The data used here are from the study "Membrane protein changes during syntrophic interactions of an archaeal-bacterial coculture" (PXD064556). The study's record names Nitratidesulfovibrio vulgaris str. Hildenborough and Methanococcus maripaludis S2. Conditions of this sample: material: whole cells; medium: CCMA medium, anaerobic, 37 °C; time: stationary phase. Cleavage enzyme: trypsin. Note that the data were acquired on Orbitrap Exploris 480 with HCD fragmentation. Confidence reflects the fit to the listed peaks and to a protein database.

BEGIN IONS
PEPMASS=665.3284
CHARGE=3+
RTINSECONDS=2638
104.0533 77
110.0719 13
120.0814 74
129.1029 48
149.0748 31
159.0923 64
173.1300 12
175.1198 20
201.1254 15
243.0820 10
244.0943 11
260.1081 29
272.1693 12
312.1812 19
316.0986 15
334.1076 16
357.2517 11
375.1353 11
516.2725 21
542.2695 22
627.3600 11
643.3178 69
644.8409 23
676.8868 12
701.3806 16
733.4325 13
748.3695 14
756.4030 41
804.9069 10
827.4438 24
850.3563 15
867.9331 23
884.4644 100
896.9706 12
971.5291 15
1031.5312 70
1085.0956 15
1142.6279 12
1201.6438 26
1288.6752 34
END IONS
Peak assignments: [(104.0533, "Imm-M"), (110.0719, "Imm-H"), (120.0814, "Imm-F"), (173.1300, "LS-CO internal"), (175.1198, "y1+"), (201.1254, "LS internal"), (243.0820, "b2-NH3+"), (244.0943, "QD internal"), (260.1081, "b2+"), (312.1812, "y2+"), (316.0986, "DSM-H2O internal"), (334.1076, "DSM internal"), (375.1353, "b3+"), (516.2725, "y9++"), (542.2695, "y4+"), (643.3178, "y5+"), (644.8409, "y12++"), (701.3806, "y13++"), (756.4030, "y6+"), (827.4438, "y7+"), (850.3563, "b8+"), (867.9331, "y16++"), (884.4644, "y8+"), (1031.5312, "y9+"), (1201.6438, "y11+"), (1288.6752, "y12+")]
What it could be: {"MQDSMLSGLFGALTTEHR": "firm, 99%"}
Mods: none | Formula: C84H136N24O28S2 | Precursor error: +11.8 ppm | Backbone bonds with an ion: 14 of 17 | Protein match: Flagellar basal-body rod protein, putative (DVU_0512, Q72EQ7) | Order not shown by the fragments: M1-Q2, S4-M5, T15-E16